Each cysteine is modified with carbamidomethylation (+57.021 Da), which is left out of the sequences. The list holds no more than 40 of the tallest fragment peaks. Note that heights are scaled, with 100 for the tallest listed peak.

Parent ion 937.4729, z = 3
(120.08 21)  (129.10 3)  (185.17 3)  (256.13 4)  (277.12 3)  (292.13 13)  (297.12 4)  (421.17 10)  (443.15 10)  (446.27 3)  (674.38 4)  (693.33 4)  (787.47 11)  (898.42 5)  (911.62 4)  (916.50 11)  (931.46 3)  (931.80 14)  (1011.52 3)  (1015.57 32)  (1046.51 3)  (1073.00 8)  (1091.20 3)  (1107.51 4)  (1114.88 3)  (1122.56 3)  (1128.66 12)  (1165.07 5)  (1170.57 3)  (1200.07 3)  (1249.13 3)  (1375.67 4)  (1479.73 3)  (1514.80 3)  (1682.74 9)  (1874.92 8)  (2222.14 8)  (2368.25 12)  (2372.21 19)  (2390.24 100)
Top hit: SGFEPASLKEEVGEEAIVELVENGKK, carrying a sodium ion in place of a proton (+21.982 Da) at an undetermined site (prob. 0.40)
Interpreted peaks:
mz,ion
120.08,Imm-F
129.10,y1-H2O
256.13,int PAS
277.12,int FE
292.13,b3
421.17,b4
446.27,y4
674.38,y6
787.47,y7
898.42,b17 2+
916.50,y8
931.46,precursor-H2O 3+
931.80,precursor-NH3 3+
1011.52,y18 2+
1015.57,y9
1046.51,b10
1128.66,y10
1514.80,y14
1682.74,b16
2222.14,y20
2372.21,y22-H2O
2390.24,y22

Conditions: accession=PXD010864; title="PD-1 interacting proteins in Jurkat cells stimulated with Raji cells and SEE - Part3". The sample under study is from Homo sapiens. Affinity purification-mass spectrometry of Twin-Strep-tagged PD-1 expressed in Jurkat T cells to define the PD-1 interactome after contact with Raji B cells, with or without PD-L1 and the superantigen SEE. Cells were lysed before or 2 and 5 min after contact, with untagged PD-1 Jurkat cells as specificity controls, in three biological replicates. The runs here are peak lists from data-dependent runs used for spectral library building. Sample conditions: strain: Jurkat T cells with Raji B cells; material: cell lysate; extract: Strep-Tactin affinity purification of PD-1 complexes. Enzymatic digestion was performed using trypsin. Spectra were acquired on Orbitrap Fusion Lumos. Where isotope peaks gave a fragment's charge, it was converted to its singly charged m/z.